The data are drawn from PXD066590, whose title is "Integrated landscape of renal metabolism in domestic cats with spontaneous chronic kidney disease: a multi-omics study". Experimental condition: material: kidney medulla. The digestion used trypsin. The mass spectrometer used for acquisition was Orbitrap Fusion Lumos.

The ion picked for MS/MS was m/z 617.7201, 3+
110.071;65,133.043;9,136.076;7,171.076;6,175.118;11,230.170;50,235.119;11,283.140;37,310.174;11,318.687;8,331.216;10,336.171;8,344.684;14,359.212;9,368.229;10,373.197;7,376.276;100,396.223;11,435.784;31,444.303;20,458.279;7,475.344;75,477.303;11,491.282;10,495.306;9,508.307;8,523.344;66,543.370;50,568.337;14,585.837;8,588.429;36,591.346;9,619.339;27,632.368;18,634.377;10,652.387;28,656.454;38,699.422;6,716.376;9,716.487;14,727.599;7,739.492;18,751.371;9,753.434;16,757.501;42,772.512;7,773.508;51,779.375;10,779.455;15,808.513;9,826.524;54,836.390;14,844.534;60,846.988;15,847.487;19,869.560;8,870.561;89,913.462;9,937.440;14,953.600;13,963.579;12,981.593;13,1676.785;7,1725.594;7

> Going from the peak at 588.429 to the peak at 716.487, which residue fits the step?
Measured gap 128.058 versus residue mass 128.059: a match to glutamine (Q).

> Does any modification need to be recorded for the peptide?
Affirmative: a TMT 6/10/11-plex tag on the N-terminus and a TMT 6/10/11-plex tag on K13.

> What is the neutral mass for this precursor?
(m/z − 1.00728) × 3 = 1850.138 Da.

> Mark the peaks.
y1+ 376.28
y2+ 475.34
y3+ 588.43
y4+ 716.49
y5+ 773.51
y6+ 870.56
y6++ 435.78
b1+ 331.22
b2+ 444.30
b3+ 543.37
b4+ 656.45
b5+ 757.50
b6+ 844.53
b7+ 981.59
b9++ 568.34
b10++ 632.37
b5-H2O+ 739.49
b6-H2O+ 826.52
b7-H2O+ 963.58
a7+ 953.60
internal HP 235.12
internal PGQ 283.14
internal PGQI 396.22
Imm-H 110.07
cleaved tag 230.17

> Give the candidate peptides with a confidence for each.
[TMT6plex]-TIVITSHPGQIVK[TMT6plex]
Estimated confidence: near certain, 99%
Likely also present: [TMT6plex]-FNQC[Carbamidomethyl]GTC[Carbamidomethyl]TEFK[TMT6plex] [z=3] - b2+ 491.28, y2+ 523.34, b3+ 619.34, y3+ 652.39, y4+ 753.43, b4+ 779.38, b5+ 836.39, y5+ 913.46, b6+ 937.44